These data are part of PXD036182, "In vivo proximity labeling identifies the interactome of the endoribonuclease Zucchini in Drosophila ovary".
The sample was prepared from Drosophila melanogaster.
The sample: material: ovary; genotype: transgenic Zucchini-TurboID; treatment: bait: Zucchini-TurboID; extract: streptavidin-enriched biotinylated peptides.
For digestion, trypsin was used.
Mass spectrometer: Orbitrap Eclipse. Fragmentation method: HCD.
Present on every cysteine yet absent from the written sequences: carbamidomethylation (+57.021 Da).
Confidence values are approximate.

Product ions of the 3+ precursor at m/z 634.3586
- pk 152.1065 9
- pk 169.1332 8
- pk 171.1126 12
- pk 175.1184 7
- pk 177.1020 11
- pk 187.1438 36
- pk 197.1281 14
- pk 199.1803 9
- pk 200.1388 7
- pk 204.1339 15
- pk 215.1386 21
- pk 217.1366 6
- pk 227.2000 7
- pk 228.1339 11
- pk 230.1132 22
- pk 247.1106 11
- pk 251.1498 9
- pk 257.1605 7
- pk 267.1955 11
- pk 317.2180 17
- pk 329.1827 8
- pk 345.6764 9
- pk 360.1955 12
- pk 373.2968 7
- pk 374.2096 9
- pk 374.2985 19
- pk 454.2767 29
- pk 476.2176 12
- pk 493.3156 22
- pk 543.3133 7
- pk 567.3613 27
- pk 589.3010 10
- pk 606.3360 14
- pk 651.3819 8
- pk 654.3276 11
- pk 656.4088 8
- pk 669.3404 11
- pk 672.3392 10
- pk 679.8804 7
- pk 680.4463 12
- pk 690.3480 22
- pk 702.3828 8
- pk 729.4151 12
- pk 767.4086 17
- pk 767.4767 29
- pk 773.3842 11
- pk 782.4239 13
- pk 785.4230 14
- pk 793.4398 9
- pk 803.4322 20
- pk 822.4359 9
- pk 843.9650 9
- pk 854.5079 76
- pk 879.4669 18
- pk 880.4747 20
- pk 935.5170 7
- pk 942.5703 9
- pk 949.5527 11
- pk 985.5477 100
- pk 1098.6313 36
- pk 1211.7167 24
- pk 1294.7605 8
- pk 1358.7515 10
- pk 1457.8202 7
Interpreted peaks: y2+ +GK at 204.1339 | y3+ +L at 317.2180 | y4+ +H at 454.2767 | y5+ +L at 567.3613 | y6+ +I at 680.4463 | y7+ +S at 767.4767 | y8+ +S at 854.5079 | y9+ +M at 985.5477 | y10+ +I at 1098.6313 | y11+ +L at 1211.7167 | y12+ +M[Oxidation] at 1358.7515 | y12++ at 679.8804 | y13+ +V at 1457.8202 | y13++ at 729.4151 | y14++ +Q at 793.4398 | y15++ +T at 843.9650 | b2+ +LT at 215.1386 | b5+ +TQV at 543.3133 | b6+ +M[Oxidation] at 690.3480 | b7+ +L at 803.4322 | y12-CH4SO+ at 1294.7605 | b2-H2O+ at 197.1281 | b6-H2O+ at 672.3392 | b7-H2O+ at 785.4230 | a2+ at 187.1438 | internal LG at 171.1126 | internal QV-CO at 200.1388 | internal QV at 228.1339 | internal TQ at 230.1132 | internal VM[Oxidation] at 247.1106 | internal LH at 251.1498 | internal TQV at 329.1827 | internal VM[Oxidation]L at 360.1955 | internal M[Oxidation]LI at 374.2096 | internal TQVM[Oxidation] at 476.2176
Putative peptide: LTTQVM[Oxidation]LIMSSILHLGK
Match confidence: high, 99%
PTMs: oxidation on M6 | Formula: C84H149N21O24S2 | Calculated mass: 1900.0526 Da | Mass error: +0.7 ppm | Share of listed intensity explained: 68% | Bond coverage: 14 of 16 | Protein: Coatomer subunit beta (betaCOP, P45437) | Position in protein: 593-609 | Species: Drosophila melanogaster | Order not shown by the fragments: L1-T2, G16-K17